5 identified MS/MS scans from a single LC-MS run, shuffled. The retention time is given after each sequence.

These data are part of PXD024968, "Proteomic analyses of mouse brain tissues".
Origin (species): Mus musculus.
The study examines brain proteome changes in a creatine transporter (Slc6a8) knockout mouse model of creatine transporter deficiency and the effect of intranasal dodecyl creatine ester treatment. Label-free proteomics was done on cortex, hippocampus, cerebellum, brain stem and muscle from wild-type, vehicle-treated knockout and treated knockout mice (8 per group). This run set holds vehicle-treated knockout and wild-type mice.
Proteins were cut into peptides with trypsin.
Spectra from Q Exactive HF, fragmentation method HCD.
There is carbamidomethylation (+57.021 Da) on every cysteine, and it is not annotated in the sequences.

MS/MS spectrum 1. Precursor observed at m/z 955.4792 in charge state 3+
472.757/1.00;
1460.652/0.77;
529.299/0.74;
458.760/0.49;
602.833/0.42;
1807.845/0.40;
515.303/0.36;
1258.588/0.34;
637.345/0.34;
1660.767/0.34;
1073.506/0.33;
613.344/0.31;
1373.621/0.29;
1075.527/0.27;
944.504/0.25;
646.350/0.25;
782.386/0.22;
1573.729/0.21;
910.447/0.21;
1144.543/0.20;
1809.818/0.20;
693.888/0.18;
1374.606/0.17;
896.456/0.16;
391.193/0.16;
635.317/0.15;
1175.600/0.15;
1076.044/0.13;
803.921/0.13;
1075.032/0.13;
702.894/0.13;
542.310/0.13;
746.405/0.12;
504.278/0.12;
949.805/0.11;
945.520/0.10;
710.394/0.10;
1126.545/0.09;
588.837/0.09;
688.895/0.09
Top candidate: KRQEAPPHIFSISDNAYQFMLTDR
Posterior probability: 0.99
Identified fragments: 391.193 (y3); 472.757 (b8 2+); 504.278 (y4); 529.299 (b9 2+); 542.310 (b4); 602.833 (b10 2+); 613.344 (b5); 635.317 (y5); 637.345 (b11-H2O 2+); 646.350 (b11 2+); 693.888 (b12-H2O 2+); 702.894 (b12 2+); 710.394 (b6); 746.405 (b13 2+); 782.386 (y6); 803.921 (b14 2+); 896.456 (b16 2+); 910.447 (y7); 944.504 (b8); 949.805 (prec-NH3 3+); 1073.506 (y8); 1126.545 (y19 2+); 1144.543 (y9); 1258.588 (y10); 1373.621 (y11); 1460.652 (y12); 1573.729 (y13); 1660.767 (y14); 1807.845 (y15)
RT (min): 62.4

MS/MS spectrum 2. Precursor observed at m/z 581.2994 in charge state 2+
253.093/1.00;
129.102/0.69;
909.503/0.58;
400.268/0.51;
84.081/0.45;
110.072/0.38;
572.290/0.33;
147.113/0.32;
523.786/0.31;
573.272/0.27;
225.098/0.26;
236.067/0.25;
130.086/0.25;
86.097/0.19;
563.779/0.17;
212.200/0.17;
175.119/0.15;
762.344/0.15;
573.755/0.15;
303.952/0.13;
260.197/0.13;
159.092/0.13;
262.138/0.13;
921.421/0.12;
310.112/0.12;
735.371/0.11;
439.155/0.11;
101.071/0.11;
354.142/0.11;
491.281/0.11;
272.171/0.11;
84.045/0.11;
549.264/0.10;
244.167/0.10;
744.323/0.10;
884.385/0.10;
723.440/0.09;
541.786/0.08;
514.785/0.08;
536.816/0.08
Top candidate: DHGEYKATLK
Posterior probability: 0.99
Identified fragments: 84.045 (imm E-H2O); 84.081 (imm K-NH3); 86.097 (imm L/I); 110.072 (imm H); 129.102 (y1-H2O); 130.086 (y1-NH3); 147.113 (y1); 225.098 (a2); 253.093 (b2); 260.197 (y2); 310.112 (b3); 439.155 (b4); 523.786 (y9 2+); 572.290 (prec-H2O 2+); 723.440 (y6); 884.385 (b8-H2O); 909.503 (y8)
RT (min): 13.5

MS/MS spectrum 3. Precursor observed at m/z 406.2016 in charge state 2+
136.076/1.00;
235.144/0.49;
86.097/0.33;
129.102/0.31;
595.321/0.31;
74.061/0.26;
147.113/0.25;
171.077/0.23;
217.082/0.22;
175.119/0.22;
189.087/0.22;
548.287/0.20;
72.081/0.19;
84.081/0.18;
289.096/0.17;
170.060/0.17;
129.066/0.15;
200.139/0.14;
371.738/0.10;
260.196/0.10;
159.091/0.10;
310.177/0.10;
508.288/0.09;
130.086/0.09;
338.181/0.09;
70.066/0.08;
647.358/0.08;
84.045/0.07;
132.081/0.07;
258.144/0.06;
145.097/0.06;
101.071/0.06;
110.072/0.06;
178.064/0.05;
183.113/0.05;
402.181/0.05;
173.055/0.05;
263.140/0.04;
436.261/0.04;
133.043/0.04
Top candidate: TDSGLYR
Posterior probability: 0.98
Identified fragments: 74.061 (a1); 86.097 (imm L/I); 136.076 (imm Y); 175.119 (y1); 189.087 (a2); 217.082 (b2); 258.144 (SGL internal); 338.181 (y2); 508.288 (y4); 595.321 (y5)
RT (min): 19.1

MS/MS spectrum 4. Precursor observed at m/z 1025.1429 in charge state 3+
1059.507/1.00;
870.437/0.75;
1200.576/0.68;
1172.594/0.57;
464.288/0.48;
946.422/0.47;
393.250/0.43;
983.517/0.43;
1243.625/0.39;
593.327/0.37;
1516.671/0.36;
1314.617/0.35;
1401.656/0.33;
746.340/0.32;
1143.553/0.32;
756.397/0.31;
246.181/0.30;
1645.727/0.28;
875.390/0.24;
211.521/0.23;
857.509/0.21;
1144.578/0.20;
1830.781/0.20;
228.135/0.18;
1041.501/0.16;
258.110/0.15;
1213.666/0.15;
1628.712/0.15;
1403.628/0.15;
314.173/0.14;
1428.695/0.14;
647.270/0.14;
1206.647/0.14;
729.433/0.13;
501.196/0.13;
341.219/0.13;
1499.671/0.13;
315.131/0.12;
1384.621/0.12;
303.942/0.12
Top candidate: MKEEEVEALLAGQEDSNGCINYEAFVK
Posterior probability: 0.99
Identified fragments: 228.135 (IN internal); 246.181 (y2); 258.110 (QE internal); 314.173 (EAL internal); 315.131 (b5-H2O 2+); 393.250 (y3); 464.288 (y4); 501.196 (b4-NH3); 593.327 (y5); 647.270 (b5); 746.340 (b6); 756.397 (y6); 870.437 (y7); 875.390 (b7); 946.422 (b8); 983.517 (y8); 1041.501 (b9-H2O); 1059.507 (b9); 1143.553 (y9); 1172.594 (b10); 1200.576 (y10); 1243.625 (b11); 1314.617 (y11); 1384.621 (y12-NH3); 1401.656 (y12); 1428.695 (b13); 1499.671 (y13-NH3); 1516.671 (y13); 1628.712 (y14-NH3); 1645.727 (y14); 1830.781 (y16)
RT (min): 84.5

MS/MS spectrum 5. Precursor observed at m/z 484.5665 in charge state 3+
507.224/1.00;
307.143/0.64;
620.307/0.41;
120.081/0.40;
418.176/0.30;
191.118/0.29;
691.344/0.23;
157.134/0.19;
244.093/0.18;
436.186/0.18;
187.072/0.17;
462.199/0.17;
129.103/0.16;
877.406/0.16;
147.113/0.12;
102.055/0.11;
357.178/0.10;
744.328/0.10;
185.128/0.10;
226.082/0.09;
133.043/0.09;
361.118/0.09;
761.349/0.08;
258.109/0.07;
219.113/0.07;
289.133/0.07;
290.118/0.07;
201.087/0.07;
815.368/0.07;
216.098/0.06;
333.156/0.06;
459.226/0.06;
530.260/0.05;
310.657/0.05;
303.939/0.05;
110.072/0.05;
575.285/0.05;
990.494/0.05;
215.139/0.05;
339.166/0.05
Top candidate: AFNELGEALAECK
Posterior probability: 0.99
Identified fragments: 102.055 (imm E); 120.081 (imm F); 129.103 (y1-H2O); 133.043 (imm C(cam)); 147.113 (y1); 157.134 (AL-CO internal); 185.128 (AL internal); 187.072 (GE internal); 191.118 (a2); 201.087 (EA internal); 216.098 (NE-CO internal); 219.113 (b2); 226.082 (NE-H2O internal); 244.093 (NE internal); 258.109 (GEA internal); 289.133 (y2-H2O); 290.118 (y2-NH3); 307.143 (y2); 310.657 (y5 2+); 333.156 (b3); 339.166 (NEL-H2O internal); 357.178 (NEL internal); 361.118 (AEC internal); 418.176 (y3-H2O); 436.186 (y3); 462.199 (b4); 507.224 (y4); 575.285 (b5); 620.307 (y5); 691.344 (y6); 761.349 (b7); 877.406 (y8); 990.494 (y9)
RT (min): 58.4